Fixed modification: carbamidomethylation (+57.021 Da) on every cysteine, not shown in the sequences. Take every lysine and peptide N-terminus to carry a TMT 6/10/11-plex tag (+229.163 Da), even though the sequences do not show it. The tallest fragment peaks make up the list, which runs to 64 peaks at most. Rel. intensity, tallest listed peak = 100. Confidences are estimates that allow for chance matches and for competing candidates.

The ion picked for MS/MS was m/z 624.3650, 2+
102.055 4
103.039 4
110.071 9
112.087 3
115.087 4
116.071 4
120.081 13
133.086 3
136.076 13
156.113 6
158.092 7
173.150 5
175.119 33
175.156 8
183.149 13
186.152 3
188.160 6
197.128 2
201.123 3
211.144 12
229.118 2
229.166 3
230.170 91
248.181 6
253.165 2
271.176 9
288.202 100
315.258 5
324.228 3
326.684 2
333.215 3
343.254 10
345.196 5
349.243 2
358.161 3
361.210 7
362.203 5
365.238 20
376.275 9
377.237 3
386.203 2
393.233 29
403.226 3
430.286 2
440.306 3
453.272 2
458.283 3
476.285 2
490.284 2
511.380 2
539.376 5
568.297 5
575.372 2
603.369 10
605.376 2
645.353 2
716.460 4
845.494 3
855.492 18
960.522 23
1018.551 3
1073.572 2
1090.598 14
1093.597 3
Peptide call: YPLIEDLR (0.85); else YPIIEDLR (0.10)
The I/L forms fit the peaks equally well.
Monoisotopic mass: 1246.7124 Da
Share of listed intensity explained: 71%
Cleavages seen: 7 of 7
Stretches of unproven order: none
Interpreted peaks for the first candidate: y1 (175.119), y2 (288.202), y3 (403.226), y5 (645.353), y7 (855.492), b1 (393.233), b2 (490.284), b3 (603.369), b4 (716.460), b5 (845.494), b6 (960.522), y1-NH3 (158.092), y2-NH3 (271.176), y3-NH3 (386.203), a1 (365.238), a3 (575.372), PL-CO internal (183.149), DL-CO internal (201.123), PL internal (211.144), DL internal (229.118), PLI internal (324.228), IED internal (358.161), PLIE internal (453.272), PLIED internal (568.297), Imm-E (102.055), Imm-R-NH3 (112.087), Imm-Y (136.076), whole tag (230.170)

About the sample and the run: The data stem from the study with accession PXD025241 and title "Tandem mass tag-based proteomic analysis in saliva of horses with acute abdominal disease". Organism of origin: Equus caballus. Conditions of this sample: material: saliva; mixed conditions: acute abdominal disease and healthy horses with pooled internal standard. The protein sample was treated with trypsin for digestion. Acquired on Q Exactive Plus.